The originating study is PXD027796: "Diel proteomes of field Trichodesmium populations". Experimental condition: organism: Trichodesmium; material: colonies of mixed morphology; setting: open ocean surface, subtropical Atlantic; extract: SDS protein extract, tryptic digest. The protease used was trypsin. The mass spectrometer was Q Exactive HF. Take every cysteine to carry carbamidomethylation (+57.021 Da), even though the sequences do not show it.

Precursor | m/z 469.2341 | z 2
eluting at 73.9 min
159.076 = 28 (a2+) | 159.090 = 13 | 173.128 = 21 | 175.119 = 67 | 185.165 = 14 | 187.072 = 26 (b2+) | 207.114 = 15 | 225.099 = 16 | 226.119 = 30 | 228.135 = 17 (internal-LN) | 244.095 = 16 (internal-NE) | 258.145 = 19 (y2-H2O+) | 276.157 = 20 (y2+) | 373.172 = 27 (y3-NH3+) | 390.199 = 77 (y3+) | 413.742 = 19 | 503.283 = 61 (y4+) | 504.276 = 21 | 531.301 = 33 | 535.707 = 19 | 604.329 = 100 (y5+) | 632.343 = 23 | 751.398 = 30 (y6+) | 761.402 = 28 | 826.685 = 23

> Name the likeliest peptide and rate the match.
ADFTLNEK (prob. 99%)

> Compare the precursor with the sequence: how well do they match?
-1.7 ppm, based on a calculated m/z of 469.2349.

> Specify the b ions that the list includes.
b2.